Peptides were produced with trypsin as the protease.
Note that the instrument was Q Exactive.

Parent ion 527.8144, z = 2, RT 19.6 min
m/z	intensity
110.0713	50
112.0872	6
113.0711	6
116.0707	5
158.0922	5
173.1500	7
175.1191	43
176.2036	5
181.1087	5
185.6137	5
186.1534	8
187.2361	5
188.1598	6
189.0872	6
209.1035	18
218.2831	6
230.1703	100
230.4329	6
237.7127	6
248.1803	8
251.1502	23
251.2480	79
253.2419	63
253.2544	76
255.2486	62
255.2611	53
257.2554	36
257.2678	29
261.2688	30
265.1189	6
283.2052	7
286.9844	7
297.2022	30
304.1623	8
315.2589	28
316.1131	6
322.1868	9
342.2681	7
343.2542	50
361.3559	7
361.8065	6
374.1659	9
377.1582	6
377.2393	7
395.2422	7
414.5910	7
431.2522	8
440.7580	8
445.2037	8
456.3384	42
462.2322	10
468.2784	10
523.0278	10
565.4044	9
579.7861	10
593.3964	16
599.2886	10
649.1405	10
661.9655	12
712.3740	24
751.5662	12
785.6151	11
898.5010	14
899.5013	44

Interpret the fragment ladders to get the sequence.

Precursor m/z 527.8144 at 2+ works out to 1053.614 Da neutral mass.

y-ion ladder, read starting at the C-terminus, from H2O plus a proton (19.018):
y1 175.1191: +156.1013 = R
y2 304.1623: +129.0432 = E
y4 462.2322: +158.0699 = perhaps A + S, or G + T (order unknown)
y5 599.2886: +137.0564 = H
y6 712.3740: +113.0854 = L/I
Last y ion to MH+: 342.25 = L/I with the terminal +229.16

b ladder, starting at 1.007 for a proton, read from the N-terminus:
b1 343.2542: +342.2469 = L/I with the terminal +229.16
b2 456.3384: +113.0842 = L/I
b3 593.3964: +137.0580 = H

Putting the steps together: [TMT6plex]-LLH<158.0699>ER. This is not a full sequence. I and L are not distinguished.

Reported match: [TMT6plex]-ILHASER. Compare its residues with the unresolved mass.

AS weighs 158.069, for the gap of 158.0699.
The whole peptide comes to 1053.613 Da, against 1053.614 measured.

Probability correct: 0.95
Explained peaks: {"y1": 175.1191, "y2": 304.1623, "y4": 462.2322, "y5": 599.2886, "y6": 712.3740, "b1": 343.2542, "b2": 456.3384, "b3": 593.3964, "b6^2": 440.7580, "y1-NH3": 158.0922, "y3-NH3": 374.1659, "y4-NH3": 445.2037, "a1": 315.2589, "a3": 565.4044, "LHA internal": 322.1868, "imm. H": 110.0713, "imm. R-NH3": 112.0872, "cleaved tag": 230.1703}